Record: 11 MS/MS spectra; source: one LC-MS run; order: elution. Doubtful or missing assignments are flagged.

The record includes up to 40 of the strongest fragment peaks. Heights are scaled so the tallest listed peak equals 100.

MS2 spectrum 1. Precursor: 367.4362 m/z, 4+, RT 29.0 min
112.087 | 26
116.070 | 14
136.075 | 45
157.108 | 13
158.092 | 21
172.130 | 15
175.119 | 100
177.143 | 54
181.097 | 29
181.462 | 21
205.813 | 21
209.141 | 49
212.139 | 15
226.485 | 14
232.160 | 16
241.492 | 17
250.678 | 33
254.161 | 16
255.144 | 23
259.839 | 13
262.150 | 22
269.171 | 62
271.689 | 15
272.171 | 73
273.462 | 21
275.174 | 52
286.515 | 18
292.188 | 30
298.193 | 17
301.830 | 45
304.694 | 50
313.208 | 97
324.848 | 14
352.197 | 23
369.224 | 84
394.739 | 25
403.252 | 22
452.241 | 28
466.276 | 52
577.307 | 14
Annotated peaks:
ion	m/z
y1	175.119
y2	272.171
y3	369.224
y4	466.276
b2²⁺	271.689
b2³⁺	181.462
y1-H2O	157.108
y1-NH3	158.092
y2-H2O	254.161
y2-NH3	255.144
y3-NH3	352.197
b3-H3PO4²⁺	313.208
b5-H3PO4²⁺	452.241
immonium R-NH3	112.087
Possible sequences:
1. [TMT6plex]-RRT[Phospho]PT[Phospho]PPPR: confident
Monoisotopic mass: 1465.7159 Da
Bonds covered: 5 of 8
Protein match: Serine/arginine repetitive matrix protein 1 (SRRM1, Q8IYB3)

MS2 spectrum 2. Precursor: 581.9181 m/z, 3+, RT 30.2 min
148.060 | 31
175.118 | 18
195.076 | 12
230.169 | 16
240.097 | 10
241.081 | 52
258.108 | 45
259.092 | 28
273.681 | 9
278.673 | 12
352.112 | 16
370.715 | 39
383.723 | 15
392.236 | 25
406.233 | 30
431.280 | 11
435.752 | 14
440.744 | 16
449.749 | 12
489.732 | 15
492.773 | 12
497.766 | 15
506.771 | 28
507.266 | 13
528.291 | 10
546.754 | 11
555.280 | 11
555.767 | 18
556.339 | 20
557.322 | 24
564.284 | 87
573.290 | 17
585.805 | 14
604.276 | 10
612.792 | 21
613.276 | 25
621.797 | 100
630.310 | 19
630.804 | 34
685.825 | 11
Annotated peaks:
ion	m/z
y1	148.060
b8²⁺	555.767
b9²⁺	613.276
y2-H2O	258.108
y2-NH3	259.092
b3-H3PO4	556.339
b3-H3PO4²⁺	278.673
b5-H3PO4²⁺	370.715
b6-H3PO4²⁺	406.233
b7-H3PO4²⁺	449.749
b7-H2O²⁺	489.732
b8-H3PO4²⁺	506.771
b8-H2O²⁺	546.754
b9-H3PO4²⁺	564.284
b9-H2O²⁺	604.276
b10-H3PO4²⁺	621.797
b11-H3PO4²⁺	685.825
tag ion	230.169
Possible sequences:
1. [TMT6plex]-SRT[Phospho]PSASNDDQQE: possible
2. [TMT6plex]-S[Phospho]RTPSASNDDQQE: unlikely
3. [TMT6plex]-SRTPS[Phospho]ASNDDQQE: unlikely
The site of the modification is ambiguous.
Protein match: Small glutamine-rich tetratricopeptide repeat-containing protein alpha (SGTA, O43765)

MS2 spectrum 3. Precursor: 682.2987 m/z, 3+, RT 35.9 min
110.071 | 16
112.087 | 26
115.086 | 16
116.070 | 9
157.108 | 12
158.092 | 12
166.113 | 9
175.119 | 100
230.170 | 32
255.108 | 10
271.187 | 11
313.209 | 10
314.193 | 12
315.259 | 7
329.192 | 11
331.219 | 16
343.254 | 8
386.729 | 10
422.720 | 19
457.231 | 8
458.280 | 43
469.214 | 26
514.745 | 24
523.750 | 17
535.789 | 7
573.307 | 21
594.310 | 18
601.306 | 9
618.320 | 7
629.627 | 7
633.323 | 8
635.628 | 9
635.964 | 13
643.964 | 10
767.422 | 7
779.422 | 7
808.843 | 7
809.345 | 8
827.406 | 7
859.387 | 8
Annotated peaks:
ion	m/z
y1	175.119
y2	331.219
y2²⁺	166.113
b1	343.254
b2	458.280
b3	573.307
b5²⁺	422.720
y1-H2O	157.108
y1-NH3	158.092
y2-H2O	313.209
y2-NH3	314.193
b5-NH3	827.406
b6-H3PO4²⁺	457.231
b7-H3PO4²⁺	514.745
b13-H3PO4²⁺	808.843
a1	315.259
immonium R-NH3	112.087
tag ion	230.170
b13-H3PO4²⁺ M+1	809.345
Possible sequences:
1. [TMT6plex]-IDDRDS[Phospho]DEEGASDRR: probable
2. [TMT6plex]-IDDRDSDEEGAS[Phospho]DRR: unlikely
The site of the modification is ambiguous.
Monoisotopic mass: 2043.8698 Da
Bonds covered: 6 of 14
Protein match: ATP-dependent RNA helicase DDX54 (DDX54, Q8TDD1)

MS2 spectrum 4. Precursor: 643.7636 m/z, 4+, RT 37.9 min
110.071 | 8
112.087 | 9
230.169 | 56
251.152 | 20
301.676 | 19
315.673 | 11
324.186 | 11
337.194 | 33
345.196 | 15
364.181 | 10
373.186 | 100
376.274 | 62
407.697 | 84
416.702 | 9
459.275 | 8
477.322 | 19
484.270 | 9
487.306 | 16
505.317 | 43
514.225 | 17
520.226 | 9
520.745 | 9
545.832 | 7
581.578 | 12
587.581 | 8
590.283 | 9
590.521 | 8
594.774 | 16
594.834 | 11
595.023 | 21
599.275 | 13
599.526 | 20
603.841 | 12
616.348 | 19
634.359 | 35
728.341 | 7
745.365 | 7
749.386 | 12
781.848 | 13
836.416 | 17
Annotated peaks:
ion	m/z
y1	376.274
y2	505.317
y3	634.359
y4	749.386
y5	836.416
b1	345.196
b2²⁺	251.152
b3²⁺	315.673
b4	745.365
b4²⁺	373.186
y2-H2O	487.306
y3-H2O	616.348
y11-H3PO4²⁺	781.848
b2-NH3	484.270
b4-NH3	728.341
b4-H2O²⁺	364.181
b5-H3PO4²⁺	407.697
b7-H3PO4²⁺	520.745
immonium R-NH3	112.087
tag ion	230.169
Possible sequences:
1. [TMT6plex]-DREDS[Phospho]PERC[Carbamidomethyl]S[Phospho]DSDEEK[TMT6plex]: likely
2. [TMT6plex]-DREDS[Phospho]PERC[Carbamidomethyl]SDS[Phospho]DEEK[TMT6plex]: unlikely
The site of the modification is ambiguous.
Protein match: Clathrin interactor 1 (CLINT1, Q14677)

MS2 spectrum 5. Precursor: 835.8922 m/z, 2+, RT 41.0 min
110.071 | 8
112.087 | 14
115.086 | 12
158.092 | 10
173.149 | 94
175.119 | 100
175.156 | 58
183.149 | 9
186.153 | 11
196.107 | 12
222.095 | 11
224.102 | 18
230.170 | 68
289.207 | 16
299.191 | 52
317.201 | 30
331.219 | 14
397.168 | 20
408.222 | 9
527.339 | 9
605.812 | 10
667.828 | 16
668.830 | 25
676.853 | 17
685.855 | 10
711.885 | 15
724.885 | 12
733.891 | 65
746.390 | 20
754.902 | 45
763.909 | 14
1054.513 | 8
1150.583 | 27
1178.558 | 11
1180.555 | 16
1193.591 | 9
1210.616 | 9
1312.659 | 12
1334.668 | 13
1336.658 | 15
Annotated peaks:
ion	m/z
y1	175.119
y2	331.219
b1	397.168
y1-NH3	158.092
y10-CH4SO	1210.616
immonium R-NH3	112.087
tag ion	230.170
Possible sequences:
1. [TMT6plex]-S[Phospho]PLAQM[Oxidation]EEERR: probable
Monoisotopic mass: 1669.7698 Da
Bonds covered: 3 of 10
Protein match: Septin-7 (SEPTIN7, Q16181)

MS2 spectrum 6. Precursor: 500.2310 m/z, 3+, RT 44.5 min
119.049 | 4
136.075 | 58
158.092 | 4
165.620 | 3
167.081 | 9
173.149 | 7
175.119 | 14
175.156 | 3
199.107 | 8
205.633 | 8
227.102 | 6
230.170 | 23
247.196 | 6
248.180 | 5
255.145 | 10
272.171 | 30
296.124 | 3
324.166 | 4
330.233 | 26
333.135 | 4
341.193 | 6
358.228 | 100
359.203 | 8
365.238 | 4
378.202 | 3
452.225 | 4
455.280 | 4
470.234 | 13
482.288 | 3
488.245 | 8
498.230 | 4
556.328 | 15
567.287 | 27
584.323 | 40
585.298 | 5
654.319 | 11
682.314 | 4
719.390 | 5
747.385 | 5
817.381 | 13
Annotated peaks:
ion	m/z
y1	175.119
y2	272.171
y3	359.203
y4	488.245
y5	585.298
b1	358.228
b2	455.280
b3	584.323
b4	747.385
y1-NH3	158.092
y2-NH3	255.145
y3-H2O	341.193
y4-H2O	470.234
y6-H3PO4	654.319
y7-H3PO4	817.381
a1	330.233
a3	556.328
a4	719.390
internal-PE-CO	199.107
internal-PE	227.102
immonium Y	136.075
tag ion	230.170
Possible sequences:
1. [TMT6plex]-QPEYS[Phospho]PESPR: confident
Monoisotopic mass: 1497.6704 Da
Bonds covered: 9 of 9
Protein match: Coiled-coil domain-containing protein 86 (CCDC86, Q9H6F5)

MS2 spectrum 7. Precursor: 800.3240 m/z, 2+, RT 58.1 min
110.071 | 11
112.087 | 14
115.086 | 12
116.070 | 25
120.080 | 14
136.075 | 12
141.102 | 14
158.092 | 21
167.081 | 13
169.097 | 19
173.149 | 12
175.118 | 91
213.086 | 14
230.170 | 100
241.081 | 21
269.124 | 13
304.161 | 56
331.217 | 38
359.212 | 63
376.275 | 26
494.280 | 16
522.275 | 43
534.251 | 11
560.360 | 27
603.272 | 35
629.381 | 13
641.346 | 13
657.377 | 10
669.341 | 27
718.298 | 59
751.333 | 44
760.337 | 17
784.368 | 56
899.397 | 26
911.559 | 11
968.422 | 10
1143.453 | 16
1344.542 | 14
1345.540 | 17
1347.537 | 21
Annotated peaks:
ion	m/z
y1	175.118
y2	304.161
y4	534.251
b1	359.212
b2	522.275
b3	669.341
b4	784.368
b5	899.397
y1-NH3	158.092
y5-H3PO4	603.272
y6-H3PO4	718.298
y9-H3PO4	1143.453
b6-H3PO4	968.422
a1	331.217
a2	494.280
a3	641.346
parent-H3PO4²⁺	751.333
immonium R-NH3	112.087
immonium F	120.080
immonium Y	136.075
tag ion	230.170
Possible sequences:
1. [TMT6plex]-EYFDDS[Phospho]TEER: confident
Monoisotopic mass: 1598.6341 Da
Bonds covered: 8 of 9
Protein match: Serum response factor-binding protein 1 (SRFBP1, Q8NEF9)

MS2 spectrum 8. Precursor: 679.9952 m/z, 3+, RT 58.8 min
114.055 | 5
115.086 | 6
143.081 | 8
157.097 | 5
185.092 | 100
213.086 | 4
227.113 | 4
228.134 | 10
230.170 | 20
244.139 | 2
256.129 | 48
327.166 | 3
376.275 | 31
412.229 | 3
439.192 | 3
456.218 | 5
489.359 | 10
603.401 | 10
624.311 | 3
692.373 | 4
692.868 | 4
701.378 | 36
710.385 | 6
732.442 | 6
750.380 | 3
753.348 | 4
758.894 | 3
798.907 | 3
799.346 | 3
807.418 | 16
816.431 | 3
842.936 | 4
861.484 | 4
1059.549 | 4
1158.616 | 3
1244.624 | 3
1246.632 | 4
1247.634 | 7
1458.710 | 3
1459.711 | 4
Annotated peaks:
ion	m/z
y1	376.275
y2	489.359
y3	603.401
y4	732.442
y5	861.484
b1	114.055
b2	185.092
b3	256.129
b4	327.166
y7-H3PO4	1059.549
y8-H3PO4	1158.616
y10-H3PO4²⁺	701.378
y11-H3PO4²⁺	758.894
y12-H3PO4²⁺	807.418
y13-H3PO4²⁺	842.936
a2	157.097
a3	228.134
internal-AA-CO	115.086
internal-AA	143.081
internal-PD	213.086
internal-SR	244.139
internal-PDSR	456.218
tag ion	230.170
Possible sequences:
1. [Acetyl]-AAAAPDSRVS[Phospho]EEENLK[TMT6plex]: likely
2. [Acetyl]-AAAAPDS[Phospho]RVSEEENLK[TMT6plex]: unlikely
The site of the modification is ambiguous.
Protein match: RRP15-like protein (RRP15, Q9Y3B9)

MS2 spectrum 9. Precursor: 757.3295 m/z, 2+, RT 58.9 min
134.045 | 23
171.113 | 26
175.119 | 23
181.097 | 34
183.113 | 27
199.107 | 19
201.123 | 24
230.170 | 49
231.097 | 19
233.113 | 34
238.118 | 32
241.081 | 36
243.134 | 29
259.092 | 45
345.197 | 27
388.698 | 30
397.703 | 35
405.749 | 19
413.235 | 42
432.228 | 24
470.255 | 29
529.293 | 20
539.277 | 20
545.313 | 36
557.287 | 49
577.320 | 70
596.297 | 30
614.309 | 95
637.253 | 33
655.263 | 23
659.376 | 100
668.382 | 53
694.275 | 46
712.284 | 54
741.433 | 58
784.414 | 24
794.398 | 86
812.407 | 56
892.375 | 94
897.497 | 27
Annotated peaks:
ion	m/z
y1	134.045
y2	233.113
b5	655.263
b6	712.284
b3-H3PO4	413.235
b4-H3PO4	470.255
b5-H3PO4	557.287
b5-H2O	637.253
b6-H3PO4	614.309
b6-H2O	694.275
b8-H3PO4	812.407
b8-H2O	892.375
tag ion	230.170
Possible sequences:
1. [TMT6plex]-GGS[Phospho]GSGPTIEEVD: probable
Monoisotopic mass: 1512.6548 Da
Bonds covered: 4 of 12
Protein match: Heat shock 70 kDa protein 1A (HSPA1A, P0DMV8)

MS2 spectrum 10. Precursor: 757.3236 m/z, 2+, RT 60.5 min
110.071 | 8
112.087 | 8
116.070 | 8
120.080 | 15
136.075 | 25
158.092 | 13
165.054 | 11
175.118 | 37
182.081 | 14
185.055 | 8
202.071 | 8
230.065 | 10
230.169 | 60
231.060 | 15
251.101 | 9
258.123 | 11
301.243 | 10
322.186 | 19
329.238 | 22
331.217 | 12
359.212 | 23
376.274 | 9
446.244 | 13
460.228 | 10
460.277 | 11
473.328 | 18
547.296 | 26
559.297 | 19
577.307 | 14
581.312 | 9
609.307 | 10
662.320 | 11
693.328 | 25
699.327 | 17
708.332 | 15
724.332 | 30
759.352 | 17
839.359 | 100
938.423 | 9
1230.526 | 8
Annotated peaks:
ion	m/z
y1	175.118
y2	322.186
b1	359.212
b2	446.244
b3	609.307
b4	724.332
b5	839.359
b6	938.423
y1-NH3	158.092
y5-H3PO4	577.307
a1	331.217
a3	581.312
parent-H3PO4²⁺	708.332
internal-DD	231.060
internal-SY	251.101
immonium R-NH3	112.087
immonium F	120.080
immonium Y	136.075
tag ion	230.169
Possible sequences:
1. [TMT6plex]-ESYDDVSS[Phospho]FR: likely
2. [TMT6plex]-ESYDDVS[Phospho]SFR: unlikely
The site of the modification is ambiguous.
Protein match: Probable rRNA-processing protein EBP2 (EBNA1BP2, Q99848)

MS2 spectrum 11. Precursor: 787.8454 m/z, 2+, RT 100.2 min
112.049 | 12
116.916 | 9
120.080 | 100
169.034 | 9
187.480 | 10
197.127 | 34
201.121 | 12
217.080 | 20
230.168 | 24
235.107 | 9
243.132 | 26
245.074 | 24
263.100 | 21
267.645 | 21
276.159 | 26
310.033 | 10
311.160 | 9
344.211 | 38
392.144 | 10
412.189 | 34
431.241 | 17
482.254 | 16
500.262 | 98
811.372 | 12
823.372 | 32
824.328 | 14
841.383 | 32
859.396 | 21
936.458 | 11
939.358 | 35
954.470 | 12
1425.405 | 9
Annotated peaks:
ion	m/z
b1	344.211
b2	431.241
b5	824.328
b6	939.358
y2-H2O	243.132
b3-H3PO4	500.262
b6-H3PO4	841.383
b7-H3PO4	954.470
internal-ED-CO	217.080
internal-FD-CO	235.107
internal-ED	245.074
internal-FD	263.100
internal-FDE	392.144
immonium F	120.080
tag ion	230.168
Possible sequences:
1. [TMT6plex]-NSS[Phospho]PEDLFDEI: confident
Monoisotopic mass: 1573.6752 Da
Bonds covered: 4 of 10
Protein match: DNA repair protein XRCC4 (XRCC4, Q13426)

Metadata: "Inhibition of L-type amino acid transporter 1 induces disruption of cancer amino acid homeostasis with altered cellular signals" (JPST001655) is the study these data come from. Organism(s): Homo sapiens. Sample conditions: material: biliary tract cancer cells; strain: KKU-100; time: 15 min; extract: Fe(III)-IMAC phosphopeptide enrichment. The enzyme used for digestion was trypsin. Spectrometer: Q Exactive.